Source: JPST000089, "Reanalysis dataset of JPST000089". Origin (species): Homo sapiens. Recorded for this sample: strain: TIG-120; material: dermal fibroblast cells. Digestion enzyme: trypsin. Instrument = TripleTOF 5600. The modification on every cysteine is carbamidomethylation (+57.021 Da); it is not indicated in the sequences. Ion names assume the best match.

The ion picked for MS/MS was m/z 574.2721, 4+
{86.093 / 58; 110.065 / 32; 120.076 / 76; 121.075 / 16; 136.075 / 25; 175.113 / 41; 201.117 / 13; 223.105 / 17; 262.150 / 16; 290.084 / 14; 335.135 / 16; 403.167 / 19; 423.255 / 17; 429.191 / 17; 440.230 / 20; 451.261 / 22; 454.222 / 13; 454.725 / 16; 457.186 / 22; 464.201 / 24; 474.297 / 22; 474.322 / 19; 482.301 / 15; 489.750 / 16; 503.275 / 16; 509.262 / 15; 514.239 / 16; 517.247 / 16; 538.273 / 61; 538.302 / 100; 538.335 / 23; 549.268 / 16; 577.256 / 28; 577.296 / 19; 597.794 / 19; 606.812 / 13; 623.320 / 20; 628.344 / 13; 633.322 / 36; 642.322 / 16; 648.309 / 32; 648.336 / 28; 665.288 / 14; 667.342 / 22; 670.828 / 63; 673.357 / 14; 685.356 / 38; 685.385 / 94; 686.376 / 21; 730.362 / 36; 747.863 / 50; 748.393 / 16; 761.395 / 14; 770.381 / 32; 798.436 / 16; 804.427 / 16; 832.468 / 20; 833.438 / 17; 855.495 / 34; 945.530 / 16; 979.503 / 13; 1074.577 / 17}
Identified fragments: 175.113 y1, 464.201 y3, 577.296 y4, 648.309 y5, 761.395 y6, 832.468 y7, 945.530 y8, 1074.577 y9, 673.357 b6, 730.362 b7
Call: KSDGWVGLGCCELAIALECR, 90%
Modifications: only the fixed ones
Mass error: -2.6 ppm
From protein: Reversion-inducing cysteine-rich protein with Kazal motifs (RECK, O95980)
Observed mass: 2293.059 Da
Order taken from the database: K1-V6, L8-C11, E18-C19